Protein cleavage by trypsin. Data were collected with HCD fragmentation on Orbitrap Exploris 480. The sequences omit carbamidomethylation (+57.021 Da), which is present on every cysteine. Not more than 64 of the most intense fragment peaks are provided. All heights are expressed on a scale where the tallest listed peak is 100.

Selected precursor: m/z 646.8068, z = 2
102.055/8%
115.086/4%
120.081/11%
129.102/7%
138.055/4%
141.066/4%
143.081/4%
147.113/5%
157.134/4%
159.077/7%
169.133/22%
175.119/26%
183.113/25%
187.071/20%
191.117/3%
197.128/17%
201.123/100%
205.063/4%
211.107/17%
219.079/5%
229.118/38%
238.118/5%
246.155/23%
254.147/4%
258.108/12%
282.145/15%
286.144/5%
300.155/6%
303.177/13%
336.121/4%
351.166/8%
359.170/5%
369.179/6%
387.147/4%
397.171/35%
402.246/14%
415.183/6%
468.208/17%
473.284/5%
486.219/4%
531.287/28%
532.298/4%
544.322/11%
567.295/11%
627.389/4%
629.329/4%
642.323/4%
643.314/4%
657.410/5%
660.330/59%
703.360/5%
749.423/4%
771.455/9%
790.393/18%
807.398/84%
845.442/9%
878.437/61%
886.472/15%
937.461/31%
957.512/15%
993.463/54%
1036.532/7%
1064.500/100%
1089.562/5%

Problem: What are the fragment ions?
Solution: 175.119 is y1, 303.177 is y2, 402.246 is y3, 531.287 is y4, 660.330 is y5, 807.398 is y6, 878.437 is y7, 993.463 is y8, 1064.500 is y9, 229.118 is b2, 300.155 is b3, 415.183 is b4, 486.219 is b5, 642.323 is y5-H2O, 211.107 is b2-H2O, 282.145 is b3-H2O, 397.171 is b4-H2O, 468.208 is b5-H2O, 102.055 is a1, 201.123 is a2, 159.077 is AD-CO internal, 187.071 is AD internal, 258.108 is ADA internal, 120.081 is imm(F)

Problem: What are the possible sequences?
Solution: EVADAFEEVQR
Assignment confidence: near certain

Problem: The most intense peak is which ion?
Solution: m/z 1064.500 = y9; the last 9 residues (ADAFEEVQR), charge 1+.

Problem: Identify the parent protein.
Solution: Protein HflK (hflK, Q1ME84, Rhizobium johnstonii), residues 240 to 250; number of other genes with the same peptide: 3.

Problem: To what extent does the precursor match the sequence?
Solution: The deviation from the calculated m/z of 646.8095 is -4.2 ppm.

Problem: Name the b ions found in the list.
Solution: b2, b3, b4 and b5.